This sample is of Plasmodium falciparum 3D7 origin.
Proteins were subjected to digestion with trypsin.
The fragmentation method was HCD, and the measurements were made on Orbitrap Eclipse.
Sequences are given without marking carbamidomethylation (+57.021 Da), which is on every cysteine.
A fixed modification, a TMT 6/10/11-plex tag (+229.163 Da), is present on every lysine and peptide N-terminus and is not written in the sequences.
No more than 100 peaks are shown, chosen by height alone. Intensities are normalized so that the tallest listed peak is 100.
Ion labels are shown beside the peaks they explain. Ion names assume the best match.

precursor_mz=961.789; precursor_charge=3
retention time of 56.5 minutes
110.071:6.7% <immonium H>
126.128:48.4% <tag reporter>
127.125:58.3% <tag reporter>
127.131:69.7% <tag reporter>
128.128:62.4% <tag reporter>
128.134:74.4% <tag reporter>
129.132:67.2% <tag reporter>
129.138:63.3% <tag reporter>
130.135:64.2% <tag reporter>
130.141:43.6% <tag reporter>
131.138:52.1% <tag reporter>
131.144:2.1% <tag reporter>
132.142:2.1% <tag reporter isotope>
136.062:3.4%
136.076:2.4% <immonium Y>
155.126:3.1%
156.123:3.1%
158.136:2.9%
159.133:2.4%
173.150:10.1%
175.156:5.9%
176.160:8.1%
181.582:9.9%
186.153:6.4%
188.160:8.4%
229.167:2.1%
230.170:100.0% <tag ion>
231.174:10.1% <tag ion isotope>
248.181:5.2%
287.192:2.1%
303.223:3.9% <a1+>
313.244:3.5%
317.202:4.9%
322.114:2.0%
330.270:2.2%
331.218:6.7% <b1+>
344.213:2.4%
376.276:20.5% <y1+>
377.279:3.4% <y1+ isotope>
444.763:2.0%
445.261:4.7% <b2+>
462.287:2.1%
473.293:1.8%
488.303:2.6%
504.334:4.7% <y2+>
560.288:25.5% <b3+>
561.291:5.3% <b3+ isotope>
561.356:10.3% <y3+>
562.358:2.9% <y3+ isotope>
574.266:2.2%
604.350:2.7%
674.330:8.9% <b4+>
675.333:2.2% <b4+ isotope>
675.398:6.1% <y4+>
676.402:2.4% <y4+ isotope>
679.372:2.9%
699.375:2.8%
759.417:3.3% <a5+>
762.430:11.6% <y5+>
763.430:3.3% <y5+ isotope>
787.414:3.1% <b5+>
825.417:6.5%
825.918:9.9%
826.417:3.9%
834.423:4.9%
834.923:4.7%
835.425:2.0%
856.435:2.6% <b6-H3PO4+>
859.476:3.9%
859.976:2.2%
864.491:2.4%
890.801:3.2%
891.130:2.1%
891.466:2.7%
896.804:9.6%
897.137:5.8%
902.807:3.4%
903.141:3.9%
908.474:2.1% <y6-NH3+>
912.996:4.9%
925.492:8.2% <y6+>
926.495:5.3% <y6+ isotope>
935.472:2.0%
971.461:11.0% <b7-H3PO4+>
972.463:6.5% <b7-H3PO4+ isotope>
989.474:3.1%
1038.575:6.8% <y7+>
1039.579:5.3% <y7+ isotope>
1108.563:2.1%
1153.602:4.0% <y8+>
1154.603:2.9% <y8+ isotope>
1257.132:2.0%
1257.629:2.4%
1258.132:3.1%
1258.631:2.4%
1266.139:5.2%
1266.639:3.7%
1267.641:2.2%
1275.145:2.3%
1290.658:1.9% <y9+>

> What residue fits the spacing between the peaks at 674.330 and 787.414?
The observed gap, 113.084, agrees with the residue mass of leucine or isoleucine (L/I), 113.084.

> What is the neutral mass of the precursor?
Take the m/z, subtract 1.00728, multiply what remains by 3, and you get 2882.345 Da.

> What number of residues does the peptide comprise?
It contains 18 residues.

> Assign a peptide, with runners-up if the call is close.
1. TNDNLS(+79.97)DKS(+79.97)HDIYSNGQK: high, 99%